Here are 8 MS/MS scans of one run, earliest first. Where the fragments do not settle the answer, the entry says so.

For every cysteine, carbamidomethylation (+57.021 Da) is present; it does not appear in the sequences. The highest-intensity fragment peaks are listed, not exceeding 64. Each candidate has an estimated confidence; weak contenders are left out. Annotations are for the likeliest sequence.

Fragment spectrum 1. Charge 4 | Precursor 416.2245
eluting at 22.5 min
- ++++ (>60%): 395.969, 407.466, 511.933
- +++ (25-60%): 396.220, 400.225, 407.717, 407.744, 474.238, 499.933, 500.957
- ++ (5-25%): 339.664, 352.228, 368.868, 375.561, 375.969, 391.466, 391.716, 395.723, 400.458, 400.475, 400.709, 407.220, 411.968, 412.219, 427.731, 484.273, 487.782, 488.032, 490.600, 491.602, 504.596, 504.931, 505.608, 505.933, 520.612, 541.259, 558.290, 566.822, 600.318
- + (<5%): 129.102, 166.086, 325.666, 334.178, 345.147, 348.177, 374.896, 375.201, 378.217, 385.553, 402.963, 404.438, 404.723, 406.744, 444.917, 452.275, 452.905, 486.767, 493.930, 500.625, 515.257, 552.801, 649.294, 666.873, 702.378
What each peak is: 166.086 y1, 427.731 y7++, 484.273 y8++, 552.801 y9++, 368.868 y9+++, 474.238 y12+++, 511.933 y13+++, 558.290 b5, 348.177 b6++, 404.723 b7++, 452.275 y8-CH4SO++, 541.259 b5-NH3, 339.664 b6-NH3++, 666.873 b12-NH3++, 400.225 p-CH4SO++++, 411.968 p-NH3++++, 400.475 p-CH4SO++++ isotope, 412.219 p-NH3++++ isotope
Potential peptides:
1. KLSNDHISRAVKM(ox)F: very high
Chemical formula: C72H120N22O21S
Monoisotopic mass: 1660.8719 Da
Precursor error: -1.8 ppm
Stretches of unproven order: S3-D5, S8-M13

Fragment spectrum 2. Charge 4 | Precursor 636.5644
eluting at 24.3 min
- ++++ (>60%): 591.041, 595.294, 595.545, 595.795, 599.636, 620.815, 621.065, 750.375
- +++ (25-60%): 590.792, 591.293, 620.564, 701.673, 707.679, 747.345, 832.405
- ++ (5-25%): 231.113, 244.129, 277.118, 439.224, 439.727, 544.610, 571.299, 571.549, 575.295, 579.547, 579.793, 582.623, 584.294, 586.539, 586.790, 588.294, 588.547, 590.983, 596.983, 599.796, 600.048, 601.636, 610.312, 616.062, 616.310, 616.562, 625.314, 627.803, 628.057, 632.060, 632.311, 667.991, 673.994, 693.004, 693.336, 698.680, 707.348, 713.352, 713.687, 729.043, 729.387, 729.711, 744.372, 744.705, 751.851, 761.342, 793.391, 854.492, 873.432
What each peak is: 625.314 y5, 599.636 y15+++, 747.345 b6, 673.994 b17+++, 707.679 b18+++, 750.375 b19+++, 793.391 b20+++, 277.118 y2-H2O, 620.564 p-CH4SO++++, 632.060 p-H2O++++, 632.311 p-NH3++++, 620.815 p-CH4SO++++ isotope, 621.065 p-CH4SO++++ 2nd isotope
Potential peptides:
1. M(ox)DRAKEERERGVTIACTTKEF: high
Chemical formula: C104H175N33O37S2
Monoisotopic mass: 2542.2268 Da
Precursor error: +0.7 ppm
Stretches of unproven order: M1-E6, E7-C16

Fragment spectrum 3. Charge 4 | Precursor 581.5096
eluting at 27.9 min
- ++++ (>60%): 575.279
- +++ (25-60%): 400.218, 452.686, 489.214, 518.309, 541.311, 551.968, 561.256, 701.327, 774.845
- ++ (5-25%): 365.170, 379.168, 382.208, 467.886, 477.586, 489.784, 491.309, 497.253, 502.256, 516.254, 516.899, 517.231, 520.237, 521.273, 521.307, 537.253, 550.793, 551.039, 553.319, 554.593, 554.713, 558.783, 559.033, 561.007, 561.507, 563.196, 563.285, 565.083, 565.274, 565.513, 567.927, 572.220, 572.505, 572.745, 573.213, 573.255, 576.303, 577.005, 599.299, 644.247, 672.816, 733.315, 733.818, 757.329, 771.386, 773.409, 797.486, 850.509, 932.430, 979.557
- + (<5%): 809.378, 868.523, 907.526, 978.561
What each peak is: 497.253 y8++, 599.299 y10++, 672.816 y11++, 701.327 y12++, 467.886 y12+++, 774.845 y13++, 516.899 y13+++, 554.593 y14+++, 644.247 b5-H2O, 757.329 b6-H2O, 379.168 b6-H2O++, 452.686 b7-H2O++, 554.713 b9-H2O++, 565.513 p-CH4SO++++, 577.005 p-H2O++++, 517.231 y13+++ isotope
Potential peptides:
1. EDRTCIM(ox)GM(ox)GFPTDNQKKY: high
Chemical formula: C96H151N27O34S3
Monoisotopic mass: 2322.0079 Da
Precursor error: +0.6 ppm
Stretches of unproven order: E1-C5, G10-F11, P12-Y19

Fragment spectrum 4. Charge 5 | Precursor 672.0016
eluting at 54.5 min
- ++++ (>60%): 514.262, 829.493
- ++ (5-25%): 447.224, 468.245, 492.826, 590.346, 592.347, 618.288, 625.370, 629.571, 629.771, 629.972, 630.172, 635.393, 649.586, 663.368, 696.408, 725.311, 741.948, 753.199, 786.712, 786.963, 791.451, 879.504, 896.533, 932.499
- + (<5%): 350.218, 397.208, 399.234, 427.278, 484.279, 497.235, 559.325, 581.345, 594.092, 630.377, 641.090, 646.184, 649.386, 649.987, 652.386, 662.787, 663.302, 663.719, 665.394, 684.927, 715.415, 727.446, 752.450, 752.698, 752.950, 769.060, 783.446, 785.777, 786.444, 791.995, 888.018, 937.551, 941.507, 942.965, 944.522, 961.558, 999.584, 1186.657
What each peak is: 492.826 y9++, 635.393 y12++, 684.927 y13++, 741.948 y14++, 629.571 y29^5, 350.218 b3, 592.347 b5, 559.325 b15+++, 888.018 b16++, 937.551 b17++, 625.370 b17+++, 696.408 b19+++, 715.415 b20+++, 791.451 b22+++, 961.558 b27+++, 896.533 y18-NH3++, 879.504 b16-NH3++, 399.234 IER internal, 629.771 y29^5 isotope, 629.972 y29^5 2nd isotope, 630.172 y29^5 3rd isotope
Potential peptides:
1. VIHIERVSKDKKNGAVVNVGIDPSKVVITKL: high
Chemical formula: C150H263N43O43
Monoisotopic mass: 3354.9715 Da
Precursor error: +0.0 ppm
Stretches of unproven order: V1-I2, I4-E5, R6-A15, I21-D22, P23-V27, I28-L31

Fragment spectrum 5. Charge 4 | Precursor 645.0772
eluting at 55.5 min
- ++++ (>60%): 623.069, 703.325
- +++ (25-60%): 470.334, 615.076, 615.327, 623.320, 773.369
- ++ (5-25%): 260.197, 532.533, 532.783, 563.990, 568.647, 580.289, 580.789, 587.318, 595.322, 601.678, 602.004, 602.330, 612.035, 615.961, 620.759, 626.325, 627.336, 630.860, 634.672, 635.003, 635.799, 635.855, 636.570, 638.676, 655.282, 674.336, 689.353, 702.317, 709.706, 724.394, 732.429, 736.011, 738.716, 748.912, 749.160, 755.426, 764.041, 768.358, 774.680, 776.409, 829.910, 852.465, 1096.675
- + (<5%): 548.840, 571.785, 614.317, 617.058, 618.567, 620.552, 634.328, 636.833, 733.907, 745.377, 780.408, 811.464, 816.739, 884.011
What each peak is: 260.197 y2, 470.334 y4, 732.429 y6, 702.317 b6, 768.358 b12++, 615.961 b16+++, 703.325 b18+++, 773.369 b20+++, 674.336 y12-H2O++
Potential peptides:
1. RNSETNPEKRCYPGGVFDPLKL: low

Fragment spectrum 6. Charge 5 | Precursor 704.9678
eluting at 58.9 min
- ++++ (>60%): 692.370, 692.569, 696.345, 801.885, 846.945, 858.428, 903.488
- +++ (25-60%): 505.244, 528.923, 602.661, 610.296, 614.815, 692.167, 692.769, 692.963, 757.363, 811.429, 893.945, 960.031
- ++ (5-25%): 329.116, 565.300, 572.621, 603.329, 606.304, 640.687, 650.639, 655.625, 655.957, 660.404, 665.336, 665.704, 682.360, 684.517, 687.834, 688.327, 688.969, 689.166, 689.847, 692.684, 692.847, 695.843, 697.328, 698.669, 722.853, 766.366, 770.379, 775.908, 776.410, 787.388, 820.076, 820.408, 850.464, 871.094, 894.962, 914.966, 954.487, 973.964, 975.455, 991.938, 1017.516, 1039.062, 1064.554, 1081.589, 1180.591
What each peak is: 660.404 y6, 775.908 y13++, 811.429 y14++, 846.945 y15++, 903.488 y16++, 602.661 y16+++, 960.031 y17++, 1039.062 y19++, 610.296 b12++, 722.853 b14++, 766.366 b15++, 801.885 b16++, 858.428 b17++, 572.621 b17+++, 914.966 b18++, 757.363 b15-H2O++, 692.167 p-CH4SO^5, 692.370 p-CH4SO^5 isotope, 692.569 p-CH4SO^5 2nd isotope, 692.769 p-CH4SO^5 3rd isotope, 776.410 y13++ isotope
Potential peptides:
1. SAM(ox)GRRSSELGAPQSAIIAANWKCSSKTLRSIA: high
Chemical formula: C147H250N48O48S2
Monoisotopic mass: 3519.8039 Da
Precursor error: -0.4 ppm
Stretches of unproven order: S1-A12, P13-Q14, N21-K27, T28-A33

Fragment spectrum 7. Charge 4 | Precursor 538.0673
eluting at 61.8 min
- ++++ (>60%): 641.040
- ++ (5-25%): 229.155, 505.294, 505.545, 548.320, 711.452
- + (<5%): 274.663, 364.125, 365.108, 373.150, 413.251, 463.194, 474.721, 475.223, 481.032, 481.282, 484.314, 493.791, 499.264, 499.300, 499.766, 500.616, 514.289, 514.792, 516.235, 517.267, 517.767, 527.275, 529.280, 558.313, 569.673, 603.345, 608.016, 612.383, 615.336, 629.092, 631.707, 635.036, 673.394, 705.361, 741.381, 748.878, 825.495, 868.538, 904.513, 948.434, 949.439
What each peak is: 229.155 y2, 569.673 b16+++, 608.016 b17+++, 641.040 b18+++, 673.394 b19+++, 484.314 KEII internal
Potential peptides:
1. IAVKGEAKPTDKEIIIDVPL: low

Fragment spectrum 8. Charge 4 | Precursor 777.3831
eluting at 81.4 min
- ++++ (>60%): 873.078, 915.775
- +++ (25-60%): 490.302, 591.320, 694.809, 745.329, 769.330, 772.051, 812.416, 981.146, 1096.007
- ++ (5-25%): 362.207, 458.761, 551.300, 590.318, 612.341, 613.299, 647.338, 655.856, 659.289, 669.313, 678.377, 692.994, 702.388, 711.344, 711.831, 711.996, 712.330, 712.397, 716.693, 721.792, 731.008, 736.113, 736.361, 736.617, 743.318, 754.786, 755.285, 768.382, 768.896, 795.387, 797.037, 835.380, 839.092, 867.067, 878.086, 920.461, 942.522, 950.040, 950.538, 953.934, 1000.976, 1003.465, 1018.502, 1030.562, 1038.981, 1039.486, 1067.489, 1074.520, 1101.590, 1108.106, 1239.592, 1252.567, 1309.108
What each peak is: 362.207 y3, 490.302 y4, 458.761 y8++, 1030.562 y10, 1101.590 y11, 551.300 y11++, 953.934 b17++, 1003.465 b18++, 669.313 b18+++, 1038.981 b19++, 692.994 b19+++, 1067.489 b20++, 711.996 b20+++, 1096.007 b21++, 731.008 b21+++, 797.037 b23+++, 1252.567 b24++, 835.380 b24+++, 1309.108 b25++, 873.078 b25+++, 915.775 b26+++, 981.146 b28+++, 712.330 b20+++ isotope, 1039.486 b19++ isotope
Potential peptides:
1. RAERETVVDGFGPDDDFVAGGPTDIKPVF: high
Chemical formula: C138H208N36O46
Monoisotopic mass: 3105.5043 Da
Precursor error: -0.3 ppm
Stretches of unproven order: R1-F17, P22-T23, P27-V28

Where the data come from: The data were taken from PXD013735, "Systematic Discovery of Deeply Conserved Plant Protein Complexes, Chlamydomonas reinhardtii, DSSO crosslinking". The sample was taken from Chlamydomonas reinhardtii. The sample: run type: fraction series; strain: UTEX 90; material: whole-cell native extract; treatment: DSSO crosslinking (0.5 mM, 1 hour); extract: size exclusion chromatography fraction of native extract; fraction: SEC fraction 14. Proteins were cut into peptides with chymotrypsin. MS/MS on Orbitrap Fusion Lumos, fragmentation by CID.